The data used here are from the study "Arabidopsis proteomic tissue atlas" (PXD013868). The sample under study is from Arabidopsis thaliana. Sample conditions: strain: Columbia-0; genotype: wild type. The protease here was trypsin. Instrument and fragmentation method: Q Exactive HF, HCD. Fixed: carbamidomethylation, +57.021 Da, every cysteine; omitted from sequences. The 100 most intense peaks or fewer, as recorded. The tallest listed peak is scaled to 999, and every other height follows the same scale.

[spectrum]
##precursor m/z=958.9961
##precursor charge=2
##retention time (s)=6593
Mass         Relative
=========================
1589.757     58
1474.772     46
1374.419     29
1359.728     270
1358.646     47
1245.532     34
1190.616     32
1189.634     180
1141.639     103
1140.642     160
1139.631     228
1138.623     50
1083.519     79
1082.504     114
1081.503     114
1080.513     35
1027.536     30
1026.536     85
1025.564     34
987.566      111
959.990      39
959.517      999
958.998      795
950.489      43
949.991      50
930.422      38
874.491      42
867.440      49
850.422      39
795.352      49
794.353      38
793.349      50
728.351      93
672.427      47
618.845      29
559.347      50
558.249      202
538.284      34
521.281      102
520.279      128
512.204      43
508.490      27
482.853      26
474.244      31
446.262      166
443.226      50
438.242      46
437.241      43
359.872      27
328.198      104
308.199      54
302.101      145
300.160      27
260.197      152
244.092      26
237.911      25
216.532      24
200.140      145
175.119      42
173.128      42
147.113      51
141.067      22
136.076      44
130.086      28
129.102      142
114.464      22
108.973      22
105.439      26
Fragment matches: 147.113 y1+ +K, 260.197 y2+ +L, 446.262 y4+ +GE, 559.347 y5+ +L, 672.427 y6+ +I, 874.491 y8+ +SD, 987.566 y9+ +L, 1189.634 y11+ +SD, 1359.728 y13+ +GL, 1474.772 y14+ +D, 200.140 b2+ +AK, 328.198 b3+ +Q, 443.226 b4+ +D, 558.249 b5+ +D, 728.351 b7+ +GL, 930.422 b9+ +SD, 1358.646 b13+, 129.102 y1-H2O+, 130.086 y1-NH3+, 850.422 y16-H2O++, 949.991 precursor-H2O++, 958.998 precursor++, 244.092 internal-QD, 950.489 precursor-H2O++ 13C
First choice: AKQDDGLSDLSDILGELK
Posterior probability: 0.99
Other candidates: none in contention
PTMs: none
Bond coverage: 12 of 17
Neutral mass: 1915.978 Da
Order taken from the database: A1-K2, G6-L7, S8-D9, S11-D12, G15-E16